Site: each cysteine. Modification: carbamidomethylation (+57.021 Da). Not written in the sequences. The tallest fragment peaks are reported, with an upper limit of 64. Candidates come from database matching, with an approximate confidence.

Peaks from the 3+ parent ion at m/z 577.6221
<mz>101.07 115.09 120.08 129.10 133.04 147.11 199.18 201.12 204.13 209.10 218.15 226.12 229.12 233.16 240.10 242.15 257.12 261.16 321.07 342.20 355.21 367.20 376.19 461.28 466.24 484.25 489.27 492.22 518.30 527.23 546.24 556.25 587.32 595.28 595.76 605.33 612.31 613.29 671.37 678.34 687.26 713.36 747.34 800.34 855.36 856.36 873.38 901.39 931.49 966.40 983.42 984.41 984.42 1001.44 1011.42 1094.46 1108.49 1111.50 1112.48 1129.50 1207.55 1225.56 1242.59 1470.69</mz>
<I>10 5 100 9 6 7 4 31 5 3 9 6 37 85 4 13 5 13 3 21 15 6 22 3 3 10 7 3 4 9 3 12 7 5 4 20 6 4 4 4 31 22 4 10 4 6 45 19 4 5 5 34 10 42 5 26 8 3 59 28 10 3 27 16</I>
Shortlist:
- FIDLLQQCTQEHAK | firm, 99%
Mods: only the fixed ones
Monoisotopic mass: 1729.8458 Da
Precursor error: -0.7 ppm
Ion assignments:
101.07 imm. Q
120.08 imm. F
129.10 y1-H2O
133.04 imm. C(cam)
147.11 y1
201.12 y2-NH3
209.10 int(HA)
218.15 y2
229.12 int(ID)
233.16 a2
242.15 int(LQ)
257.12 int(QQ)
261.16 b2
342.20 int(IDL)
355.21 y3
376.19 b3
461.28 a4
466.24 y4-H2O
484.25 y4
489.27 b4
492.22 y8-H2O²⁺
556.25 y9-H2O²⁺
595.28 y5-NH3
612.31 y5
678.34 y11²⁺
713.36 y6
856.36 y7-NH3
873.38 y7
984.42 y8-NH3
1001.44 y8
1111.50 y9-H2O
1112.48 y9-NH3
1129.50 y9
1225.56 y10-NH3
1242.59 y10
1470.69 y12

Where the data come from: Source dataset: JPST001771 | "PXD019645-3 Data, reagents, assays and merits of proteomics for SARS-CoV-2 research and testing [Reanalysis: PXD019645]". Sample conditions: material: cells. Peptides were generated by digestion with trypsin. Mass spectrometer: Orbitrap Fusion Lumos.